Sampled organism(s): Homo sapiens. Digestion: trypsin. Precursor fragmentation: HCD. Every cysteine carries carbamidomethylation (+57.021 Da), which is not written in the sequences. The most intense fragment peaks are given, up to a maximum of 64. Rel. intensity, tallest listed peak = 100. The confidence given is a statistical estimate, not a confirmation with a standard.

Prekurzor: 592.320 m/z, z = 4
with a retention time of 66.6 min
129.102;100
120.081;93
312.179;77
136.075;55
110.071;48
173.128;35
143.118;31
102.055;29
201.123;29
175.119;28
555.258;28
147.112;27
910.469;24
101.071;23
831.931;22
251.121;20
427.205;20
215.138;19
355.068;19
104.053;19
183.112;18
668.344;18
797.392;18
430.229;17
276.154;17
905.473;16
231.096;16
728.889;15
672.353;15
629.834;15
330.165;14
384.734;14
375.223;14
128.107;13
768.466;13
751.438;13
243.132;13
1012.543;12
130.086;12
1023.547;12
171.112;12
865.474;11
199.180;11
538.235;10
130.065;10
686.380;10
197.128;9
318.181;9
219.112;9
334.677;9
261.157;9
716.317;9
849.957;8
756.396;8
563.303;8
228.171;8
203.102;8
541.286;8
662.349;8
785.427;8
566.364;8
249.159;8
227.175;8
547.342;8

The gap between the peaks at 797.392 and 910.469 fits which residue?
Delta = 113.077; match: leucine or isoleucine (L/I) (residue mass 113.084).

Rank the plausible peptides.
  VTEVKFPLEHYILELQDHR 99%

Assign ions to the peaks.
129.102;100 none
120.081;93 imm(F)
312.179;77 y(2)
136.075;55 imm(Y)
110.071;48 imm(H)
173.128;35 a(2)
143.118;31 none
102.055;29 imm(E)
201.123;29 b(2)
175.119;28 y(1)
555.258;28 y(4)
147.112;27 none
910.469;24 y(7)
101.071;23 imm(Q)
831.931;22 y(13)^2
251.121;20 none
427.205;20 y(3)
215.138;19 int. LE-CO
355.068;19 none
104.053;19 none
183.112;18 b(2)-H2O
668.344;18 y(5)
797.392;18 y(6)
430.229;17 none
276.154;17 none
905.473;16 y(14)^2
231.096;16 int. TE
728.889;15 b(12)^2
672.353;15 b(11)^2
629.834;15 none
330.165;14 b(3)
384.734;14 none
375.223;14 none
128.107;13 none
768.466;13 none
751.438;13 none
243.132;13 int. LE
1012.543;12 none
130.086;12 none
1023.547;12 y(8)
171.112;12 none
865.474;11 none
199.180;11 int. IL-CO
538.235;10 y(4)-NH3
130.065;10 none
686.380;10 b(6)-H2O
197.128;9 none
318.181;9 none
219.112;9 none
334.677;9 y(5)^2
261.157;9 none
716.317;9 none
849.957;8 b(14)^2
756.396;8 y(18)^3
563.303;8 none
228.171;8 int. VK
203.102;8 int. TE-CO
541.286;8 none
662.349;8 y(10)^2
785.427;8 b(13)^2
566.364;8 none
249.159;8 none
227.175;8 int. IL
547.342;8 none